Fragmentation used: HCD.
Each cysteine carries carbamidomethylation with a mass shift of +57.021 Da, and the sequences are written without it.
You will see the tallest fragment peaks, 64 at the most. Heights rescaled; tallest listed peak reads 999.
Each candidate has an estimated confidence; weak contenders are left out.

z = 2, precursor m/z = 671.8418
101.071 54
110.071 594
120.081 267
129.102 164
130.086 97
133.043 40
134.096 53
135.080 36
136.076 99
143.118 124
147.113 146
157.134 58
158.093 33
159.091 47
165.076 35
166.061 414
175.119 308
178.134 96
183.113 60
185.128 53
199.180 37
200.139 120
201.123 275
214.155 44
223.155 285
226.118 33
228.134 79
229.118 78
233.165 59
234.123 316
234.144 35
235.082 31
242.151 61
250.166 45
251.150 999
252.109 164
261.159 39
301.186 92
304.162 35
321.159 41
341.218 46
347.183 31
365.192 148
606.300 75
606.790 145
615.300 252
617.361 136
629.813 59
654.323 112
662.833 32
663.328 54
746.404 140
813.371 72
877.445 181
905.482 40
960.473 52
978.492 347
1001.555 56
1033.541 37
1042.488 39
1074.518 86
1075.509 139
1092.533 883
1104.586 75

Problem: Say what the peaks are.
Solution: [(110.071, "imm. H"), (158.093, "y1-NH3"), (175.119, "y1"), (183.113, "int. SL-H2O"), (201.123, "int. SL"), (223.155, "a2"), (251.150, "b2"), (252.109, "int. HN"), (304.162, "y2"), (347.183, "b3-H2O"), (365.192, "b3"), (606.300, "y10-H2O 2+"), (606.790, "y10-NH3 2+"), (615.300, "y10 2+"), (617.361, "y5"), (662.833, "p-H2O 2+"), (663.328, "p-NH3 2+"), (746.404, "y6"), (877.445, "y7"), (960.473, "y8-H2O"), (978.492, "y8"), (1074.518, "y9-H2O"), (1075.509, "y9-NH3"), (1092.533, "y9")]

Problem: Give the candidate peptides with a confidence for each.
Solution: LHNTMESLLER, near certain, 99%

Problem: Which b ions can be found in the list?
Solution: b2 and b3.

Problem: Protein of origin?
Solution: Synaptobrevin homolog YKT6 (YKT6, O15498), residues 153 to 163.

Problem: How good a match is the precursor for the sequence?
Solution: The calculated m/z comes out at 671.8428, for an error of -1.5 ppm.